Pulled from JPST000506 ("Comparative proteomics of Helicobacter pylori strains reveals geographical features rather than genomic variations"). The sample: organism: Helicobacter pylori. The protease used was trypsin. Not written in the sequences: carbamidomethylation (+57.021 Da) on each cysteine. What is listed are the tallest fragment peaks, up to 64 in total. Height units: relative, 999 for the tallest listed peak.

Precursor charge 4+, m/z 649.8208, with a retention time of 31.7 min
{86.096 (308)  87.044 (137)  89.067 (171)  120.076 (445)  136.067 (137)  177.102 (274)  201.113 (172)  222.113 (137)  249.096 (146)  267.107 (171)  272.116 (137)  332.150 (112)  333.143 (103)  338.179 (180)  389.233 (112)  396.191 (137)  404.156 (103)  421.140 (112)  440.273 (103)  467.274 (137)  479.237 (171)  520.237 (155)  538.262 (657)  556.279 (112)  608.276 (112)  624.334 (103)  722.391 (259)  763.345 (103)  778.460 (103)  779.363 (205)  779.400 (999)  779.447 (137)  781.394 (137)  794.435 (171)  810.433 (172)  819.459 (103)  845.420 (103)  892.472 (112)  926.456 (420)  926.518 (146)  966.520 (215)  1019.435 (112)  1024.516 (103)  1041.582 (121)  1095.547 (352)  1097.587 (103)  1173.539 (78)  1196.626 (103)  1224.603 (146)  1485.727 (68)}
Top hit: VSM(ox)EGVEDRPGIAAEIFGALAEYR (probable)
Formula: C113H178N30O38S
Monoisotopic mass: 2595.2639 Da
Intensity explained: 36%
Bond coverage: 8 of 23
From protein: Aspartokinase (lysC, O25827)
Neutral mass: 2595.254 Da
Fragment ions:
* 86.096 = immonium L/I
* 338.179 = y2
* 421.140 = int. SM(ox)EG
* 538.262 = y4
* 722.391 = y6
* 779.363 = b15^2+
* 779.400 = y7
* 926.456 = y8
* 1019.435 = b9
* 1173.539 = b11